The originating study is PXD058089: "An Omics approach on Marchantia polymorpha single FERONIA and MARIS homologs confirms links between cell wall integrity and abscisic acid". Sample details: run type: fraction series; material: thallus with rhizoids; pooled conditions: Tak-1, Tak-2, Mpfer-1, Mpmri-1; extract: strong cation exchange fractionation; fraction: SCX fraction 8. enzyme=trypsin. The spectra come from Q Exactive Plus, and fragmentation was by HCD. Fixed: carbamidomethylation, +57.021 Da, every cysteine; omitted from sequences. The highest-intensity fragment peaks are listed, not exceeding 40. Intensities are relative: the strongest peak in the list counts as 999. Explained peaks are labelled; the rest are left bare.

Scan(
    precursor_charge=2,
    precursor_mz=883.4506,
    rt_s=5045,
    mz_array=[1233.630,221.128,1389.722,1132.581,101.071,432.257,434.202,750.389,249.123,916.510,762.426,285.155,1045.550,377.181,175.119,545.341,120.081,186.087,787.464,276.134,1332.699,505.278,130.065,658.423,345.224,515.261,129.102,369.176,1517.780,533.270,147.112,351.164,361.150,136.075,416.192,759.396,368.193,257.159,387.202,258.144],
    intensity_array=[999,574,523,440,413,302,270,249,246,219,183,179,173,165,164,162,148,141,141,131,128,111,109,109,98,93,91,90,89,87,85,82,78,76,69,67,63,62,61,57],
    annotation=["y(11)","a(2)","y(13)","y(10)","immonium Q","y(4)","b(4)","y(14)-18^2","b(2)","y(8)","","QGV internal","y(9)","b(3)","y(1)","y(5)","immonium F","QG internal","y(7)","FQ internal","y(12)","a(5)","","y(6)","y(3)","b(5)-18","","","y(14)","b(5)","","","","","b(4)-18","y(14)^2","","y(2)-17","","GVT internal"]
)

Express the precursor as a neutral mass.
With 1.00728 as the proton mass, (m/z − 1.00728) × 2 = 1764.887 Da.

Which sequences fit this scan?
* TFQGVTSEEELLSAVR | almost certain, 99%

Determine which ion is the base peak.
Identity of m/z 1233.630: y(11) - the last 11 residues (TSEEELLSAVR), charge 1+.

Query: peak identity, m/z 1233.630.
The peak at m/z 1233.630 is the ion y(11), which here means the last 11 residues (TSEEELLSAVR), charge 1+.